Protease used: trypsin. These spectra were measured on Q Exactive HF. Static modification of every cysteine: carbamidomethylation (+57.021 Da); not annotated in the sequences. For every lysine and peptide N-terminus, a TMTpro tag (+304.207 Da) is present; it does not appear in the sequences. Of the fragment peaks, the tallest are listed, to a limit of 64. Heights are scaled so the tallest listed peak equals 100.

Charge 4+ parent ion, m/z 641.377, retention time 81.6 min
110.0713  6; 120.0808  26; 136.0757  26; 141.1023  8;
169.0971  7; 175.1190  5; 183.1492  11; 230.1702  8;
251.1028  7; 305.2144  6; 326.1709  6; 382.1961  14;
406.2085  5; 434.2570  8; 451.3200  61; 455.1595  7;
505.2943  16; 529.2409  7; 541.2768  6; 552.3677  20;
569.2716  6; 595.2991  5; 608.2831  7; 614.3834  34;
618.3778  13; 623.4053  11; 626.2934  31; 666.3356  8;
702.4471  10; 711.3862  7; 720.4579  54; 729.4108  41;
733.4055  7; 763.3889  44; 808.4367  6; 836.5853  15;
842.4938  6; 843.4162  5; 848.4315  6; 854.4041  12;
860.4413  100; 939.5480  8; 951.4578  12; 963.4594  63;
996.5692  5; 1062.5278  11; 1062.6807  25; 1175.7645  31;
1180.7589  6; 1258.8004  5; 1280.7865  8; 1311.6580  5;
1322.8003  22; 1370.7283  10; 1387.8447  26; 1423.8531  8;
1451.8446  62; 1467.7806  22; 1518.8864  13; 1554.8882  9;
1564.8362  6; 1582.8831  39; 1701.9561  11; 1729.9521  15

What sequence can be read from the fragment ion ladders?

Precursor (4+) at m/z 641.377: neutral mass 2561.479 Da.

Start at 19.018 (water plus a proton) and follow the y series from the C-terminus:
y1 451.3200: +432.3022 = K(+304.21)
y2 552.3677: +101.0477 = T
y3 623.4053: +71.0376 = A
y4 720.4579: +97.0526 = P
Difference between MH+ and the last y ion: 1842.03 = an unread stretch

b ladder, starting at 1.007 for a proton, read from the N-terminus:
b2 836.5853: +835.5780 = a gap that could be K(+304.21) + V, after taking off the terminal +304.21
b4 1062.6807: +226.0954 = a gap that could be E + P
b5 1175.7645: +113.0838 = L/I
b6 1322.8003: +147.0358 = M(+15.99)
b7 1451.8446: +129.0443 = E
b8 1582.8831: +131.0385 = M
b9 1729.9521: +147.0690 = F

Between the cleavages of b 1729.9521 and y 720.4579, by the precursor mass: 113.08 = L/I

These steps get as far as [835.5780][226.0954]LM(ox)EMFLPATK, leaving the gaps open. Leu and Ile weigh the same, so both are written L.

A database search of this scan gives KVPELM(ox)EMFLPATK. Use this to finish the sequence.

The gap of 835.5780 is (tmtpro)-K(tmtpro)V, calculated 835.578.
The gap of 226.0954 is PE, calculated 226.095.
The peptide's calculated mass is 2561.478 Da.

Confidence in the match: 98%
Fragment assignments:
1451.84	b7
451.32	y1
720.46	y4
1582.88	b8
1175.76	b5
1387.84	b7-CH4SO
120.08	F immonium
1062.68	b4
1322.80	b6
552.37	y2
1729.95	b9
836.59	b2
1518.89	b8-CH4SO
623.41	y3
1701.96	a9
702.45	y4-H2O
1554.89	a8
1423.85	a7
305.21	tag ion
326.17	VPE internal
1258.80	b6-CH4SO